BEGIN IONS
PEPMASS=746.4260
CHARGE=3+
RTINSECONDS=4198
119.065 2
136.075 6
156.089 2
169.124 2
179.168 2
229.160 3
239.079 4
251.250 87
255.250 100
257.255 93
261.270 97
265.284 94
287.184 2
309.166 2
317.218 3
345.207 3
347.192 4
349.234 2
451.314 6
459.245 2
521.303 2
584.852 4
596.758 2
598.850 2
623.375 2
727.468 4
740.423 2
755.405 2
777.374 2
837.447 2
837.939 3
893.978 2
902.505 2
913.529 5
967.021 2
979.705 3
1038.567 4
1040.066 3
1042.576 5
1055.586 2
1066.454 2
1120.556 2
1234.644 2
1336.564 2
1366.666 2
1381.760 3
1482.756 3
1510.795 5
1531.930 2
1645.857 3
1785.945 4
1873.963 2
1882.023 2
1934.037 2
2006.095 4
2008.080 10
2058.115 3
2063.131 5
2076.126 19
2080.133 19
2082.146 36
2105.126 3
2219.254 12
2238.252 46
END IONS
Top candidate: [+304.2071]-EK[+304.2071]NSQEGEYIK[+304.2071] [0.90]
Calculated mass: 2236.2521 Da
Mass error: +1.8 ppm
Intensity explained: 5%
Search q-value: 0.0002
Ions assigned:
136.08: Imm-Y
451.31: y1
727.47: y3
740.42: parent-18(3+)
837.45: b9(2+)
893.98: b10(2+)
902.51: y10(2+)
913.53: y5
1042.58: y6
1381.76: b7
1510.80: b8

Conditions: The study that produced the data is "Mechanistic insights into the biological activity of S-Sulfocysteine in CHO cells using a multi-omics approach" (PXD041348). The sample was taken from Cricetulus griseus. The proteins had been digested by trypsin. Measured on timsTOF Pro.